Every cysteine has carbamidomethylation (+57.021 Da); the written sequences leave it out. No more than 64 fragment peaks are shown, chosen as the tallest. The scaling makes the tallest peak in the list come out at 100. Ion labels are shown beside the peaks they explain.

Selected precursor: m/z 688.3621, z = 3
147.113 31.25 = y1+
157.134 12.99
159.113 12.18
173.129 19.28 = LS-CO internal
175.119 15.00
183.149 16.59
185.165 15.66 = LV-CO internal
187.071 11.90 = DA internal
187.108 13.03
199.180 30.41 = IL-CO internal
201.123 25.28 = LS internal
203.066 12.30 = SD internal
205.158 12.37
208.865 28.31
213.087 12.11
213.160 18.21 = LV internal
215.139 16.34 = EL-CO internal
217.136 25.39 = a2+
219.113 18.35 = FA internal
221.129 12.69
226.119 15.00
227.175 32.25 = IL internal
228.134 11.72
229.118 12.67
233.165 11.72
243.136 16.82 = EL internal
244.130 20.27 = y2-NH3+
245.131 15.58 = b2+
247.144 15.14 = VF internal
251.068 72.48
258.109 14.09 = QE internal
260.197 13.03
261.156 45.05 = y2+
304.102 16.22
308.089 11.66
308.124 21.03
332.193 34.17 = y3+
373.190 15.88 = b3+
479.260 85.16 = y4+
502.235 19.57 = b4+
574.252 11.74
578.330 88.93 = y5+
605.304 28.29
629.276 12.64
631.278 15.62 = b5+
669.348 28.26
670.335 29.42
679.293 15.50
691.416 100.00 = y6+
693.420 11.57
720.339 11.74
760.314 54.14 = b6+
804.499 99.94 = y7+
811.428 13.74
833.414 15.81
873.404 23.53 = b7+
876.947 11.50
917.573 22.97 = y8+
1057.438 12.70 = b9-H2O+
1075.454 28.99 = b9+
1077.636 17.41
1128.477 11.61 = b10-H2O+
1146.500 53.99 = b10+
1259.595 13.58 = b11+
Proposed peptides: {"MLQEEELSDAILLVFANK": "very high"}
Modifications: none
Formula: C92H151N21O30S
Theoretical neutral mass: 2062.0656 Da
Mass error: -0.6 ppm
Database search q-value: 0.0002
Source protein: ADP-ribosylation factor (PMEA_00018771, A0AAU9X7W9)

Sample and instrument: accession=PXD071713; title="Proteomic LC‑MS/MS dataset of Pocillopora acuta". Sample from Pocillopora acuta. The sample was digested using trypsin. Run on Q Exactive HF, fragmented with HCD.